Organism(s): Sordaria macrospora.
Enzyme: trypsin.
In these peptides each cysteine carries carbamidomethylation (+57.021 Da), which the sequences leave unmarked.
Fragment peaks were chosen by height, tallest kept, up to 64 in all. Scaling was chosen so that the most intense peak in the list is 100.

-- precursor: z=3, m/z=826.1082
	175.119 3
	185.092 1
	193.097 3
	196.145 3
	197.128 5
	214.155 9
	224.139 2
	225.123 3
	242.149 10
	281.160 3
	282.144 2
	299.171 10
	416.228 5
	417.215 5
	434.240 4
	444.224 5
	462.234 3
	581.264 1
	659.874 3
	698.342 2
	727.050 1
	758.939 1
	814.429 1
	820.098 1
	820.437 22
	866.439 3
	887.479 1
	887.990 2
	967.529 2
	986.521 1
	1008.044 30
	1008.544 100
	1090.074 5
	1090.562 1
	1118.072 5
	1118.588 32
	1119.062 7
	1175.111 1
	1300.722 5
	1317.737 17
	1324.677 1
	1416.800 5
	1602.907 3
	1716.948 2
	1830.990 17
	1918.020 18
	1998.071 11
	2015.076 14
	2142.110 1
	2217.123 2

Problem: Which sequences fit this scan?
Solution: QLGYPSGGNSVVPPRPTQPLQQR
Reliability: secure

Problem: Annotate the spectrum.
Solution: y1 = 175.119, y8 = 967.529, y11 = 1317.737, y12 = 1416.800, y14 = 1602.907, y15 = 1716.948, y17 = 1830.990, y18 = 1918.020, y19 = 2015.076, y19++ = 1008.044, b2 = 242.149, b3 = 299.171, b4 = 462.234, b2-H2O = 224.139, b2-NH3 = 225.123, b3-H2O = 281.160, b3-NH3 = 282.144, b4-H2O = 444.224, a2 = 214.155, a4 = 434.240, prec-H2O+++ = 820.098, prec-NH3+++ = 820.437, int PS = 185.092, int VP = 197.128

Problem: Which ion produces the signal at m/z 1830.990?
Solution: Peak m/z 1830.990 -> y17: the last 17 residues (GGNSVVPPRPTQPLQQR), charge 1+.